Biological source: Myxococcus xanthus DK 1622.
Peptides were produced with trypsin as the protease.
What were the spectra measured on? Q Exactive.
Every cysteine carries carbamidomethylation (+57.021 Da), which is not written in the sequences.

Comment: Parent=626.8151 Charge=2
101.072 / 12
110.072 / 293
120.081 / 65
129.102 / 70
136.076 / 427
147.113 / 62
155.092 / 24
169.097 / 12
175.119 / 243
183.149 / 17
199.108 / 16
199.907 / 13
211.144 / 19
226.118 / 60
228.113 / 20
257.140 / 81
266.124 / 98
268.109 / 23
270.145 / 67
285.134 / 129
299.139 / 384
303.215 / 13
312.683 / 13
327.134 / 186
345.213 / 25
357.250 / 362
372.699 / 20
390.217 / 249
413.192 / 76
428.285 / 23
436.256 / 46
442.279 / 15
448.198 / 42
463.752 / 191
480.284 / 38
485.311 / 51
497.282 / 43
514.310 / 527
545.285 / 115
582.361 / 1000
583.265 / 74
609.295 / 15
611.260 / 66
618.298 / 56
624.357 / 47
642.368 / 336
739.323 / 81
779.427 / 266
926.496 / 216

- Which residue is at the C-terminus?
  Arginine [R].

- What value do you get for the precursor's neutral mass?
  It comes to 1251.616 Da, via (m/z − 1.00728) × 2.

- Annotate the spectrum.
  101.072	immonium Q
110.072	immonium H
120.081	immonium F
136.076	immonium Y
175.119	y1
226.118	int QP
257.140	int FH-28
266.124	int HQ
285.134	int FH
299.139	a2
303.215	y2
327.134	b2
390.217	y6^2
413.192	int FHQ
448.198	int YFH
463.752	y7^2
497.282	y4-17
514.310	y4
545.285	y8^2
583.265	a4
611.260	b4
618.298	parent-17^2
642.368	y5
739.323	b5
779.427	y6
926.496	y7

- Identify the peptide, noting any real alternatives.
  YYFHQPNKR (0.99)